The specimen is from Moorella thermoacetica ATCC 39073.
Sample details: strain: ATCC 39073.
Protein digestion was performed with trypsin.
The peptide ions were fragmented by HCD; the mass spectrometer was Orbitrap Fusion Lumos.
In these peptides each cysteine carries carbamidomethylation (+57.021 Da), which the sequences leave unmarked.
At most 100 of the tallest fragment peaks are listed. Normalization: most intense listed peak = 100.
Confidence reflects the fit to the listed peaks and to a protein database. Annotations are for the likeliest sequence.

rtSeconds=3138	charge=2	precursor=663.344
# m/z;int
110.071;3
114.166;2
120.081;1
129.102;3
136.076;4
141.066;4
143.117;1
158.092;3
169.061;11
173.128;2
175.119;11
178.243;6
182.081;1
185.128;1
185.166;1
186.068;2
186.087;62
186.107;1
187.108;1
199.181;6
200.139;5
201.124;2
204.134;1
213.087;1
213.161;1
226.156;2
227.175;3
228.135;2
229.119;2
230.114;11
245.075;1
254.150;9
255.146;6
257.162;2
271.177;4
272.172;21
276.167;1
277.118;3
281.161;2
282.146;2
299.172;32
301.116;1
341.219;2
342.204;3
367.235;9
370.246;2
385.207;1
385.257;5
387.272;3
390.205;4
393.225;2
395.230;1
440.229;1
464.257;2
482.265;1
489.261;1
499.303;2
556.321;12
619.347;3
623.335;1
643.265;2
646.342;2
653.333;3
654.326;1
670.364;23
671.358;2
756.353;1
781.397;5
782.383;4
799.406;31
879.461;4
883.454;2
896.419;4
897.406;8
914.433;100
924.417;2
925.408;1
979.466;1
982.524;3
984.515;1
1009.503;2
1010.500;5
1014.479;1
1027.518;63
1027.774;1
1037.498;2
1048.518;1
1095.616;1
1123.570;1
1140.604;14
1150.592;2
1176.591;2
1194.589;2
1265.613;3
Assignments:
ion	m/z
a2	158.092
b2-NH3	169.061
y1	175.119
b2	186.087
int LL-CO	199.181
int NL-CO	200.139
int LD-CO	201.124
int LL	227.175
int NL	228.135
int LD	229.119
int DE	245.075
y2-NH3	255.146
a3	271.177
y2	272.172
b3-H2O	281.161
b3-NH3	282.146
b3	299.172
int ENG	301.116
int NLL	341.219
int LLD	342.204
y3	385.257
b4-NH3	395.230
y4	499.303
y5	556.321
y6-NH3	653.333
y6	670.364
y7-H2O	781.397
y7-NH3	782.383
y7	799.406
y8-H2O	896.419
y8-NH3	897.406
y8	914.433
y9-H2O	1009.503
y9-NH3	1010.500
y9	1027.518
b10-NH3	1037.498
y10-NH3	1123.570
y10	1140.604
Proposed sequence: ANLLDENGNLPR (prob. 99%)
Elemental formula: C55H92N18O20
Monoisotopic mass: 1324.6735 Da
Matched intensity: 78%
Neutral mass: 1324.673 Da
Order taken from the database: A1-N2